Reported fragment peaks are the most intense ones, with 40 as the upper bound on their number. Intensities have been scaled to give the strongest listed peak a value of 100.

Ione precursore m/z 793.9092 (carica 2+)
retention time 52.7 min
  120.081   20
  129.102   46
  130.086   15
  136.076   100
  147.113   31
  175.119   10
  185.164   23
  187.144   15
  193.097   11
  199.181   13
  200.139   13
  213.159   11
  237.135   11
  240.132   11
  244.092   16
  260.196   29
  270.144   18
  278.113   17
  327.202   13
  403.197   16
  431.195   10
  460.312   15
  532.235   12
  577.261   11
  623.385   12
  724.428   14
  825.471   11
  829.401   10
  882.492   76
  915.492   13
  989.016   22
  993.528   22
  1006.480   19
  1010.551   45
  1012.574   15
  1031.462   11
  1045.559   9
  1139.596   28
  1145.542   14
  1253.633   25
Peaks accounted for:
- 147.11: y1
- 260.20: y2
- 460.31: y4
- 724.43: y6
- 825.47: y7
- 882.49: y8
- 1010.55: y9
- 1139.60: y10
- 1253.63: y11
- 577.26: b5
- 129.10: y1-H2O
- 130.09: y1-NH3
- 993.53: y9-NH3
- 431.20: b4-NH3
- 185.16: int. VL-CO
- 213.16: int. VL
- 244.09: int. NE
- 278.11: int. YN
- 136.08: imm Y
Rank 1: LGYNEQGTTYTVLK - near certain, 99%
Modified residues: none
Calculated mass: 1585.7988 Da
Error: +3.2 ppm
Intensity explained: 65%
Protein match: Coatomer subunit gamma (A0A7M7PXV6)
Residues: 692-705
Protein's organism: Nasonia vitripennis
Observed mass: 1585.804 Da
Residues whose order the peaks leave open: L1-Y3, T9-Y10, T11-V12

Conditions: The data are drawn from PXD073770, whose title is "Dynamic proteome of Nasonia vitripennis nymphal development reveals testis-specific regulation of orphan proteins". The sample was prepared from Nasonia vitripennis. Digestion of the proteins employed trypsin. Mass spectrometer used: Q Exactive HF.